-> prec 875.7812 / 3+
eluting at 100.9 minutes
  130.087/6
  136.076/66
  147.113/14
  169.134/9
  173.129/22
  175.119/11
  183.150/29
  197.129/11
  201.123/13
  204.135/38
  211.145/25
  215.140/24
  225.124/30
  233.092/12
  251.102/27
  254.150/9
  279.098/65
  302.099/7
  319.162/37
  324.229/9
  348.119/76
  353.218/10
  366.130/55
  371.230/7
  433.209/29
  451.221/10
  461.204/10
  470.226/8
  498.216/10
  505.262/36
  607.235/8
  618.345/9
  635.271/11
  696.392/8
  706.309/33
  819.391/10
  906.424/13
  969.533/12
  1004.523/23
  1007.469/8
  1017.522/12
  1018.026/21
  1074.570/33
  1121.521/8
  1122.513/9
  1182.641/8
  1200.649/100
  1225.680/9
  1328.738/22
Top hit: no confident match
Observed mass: 2624.322 Da

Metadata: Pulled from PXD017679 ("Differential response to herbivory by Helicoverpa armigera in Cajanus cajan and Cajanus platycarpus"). Source organism: Cajanus cajan. Conditions of this sample: material: leaf. The sample was digested using trypsin. The mass spectrometer used for acquisition was Q Exactive HF.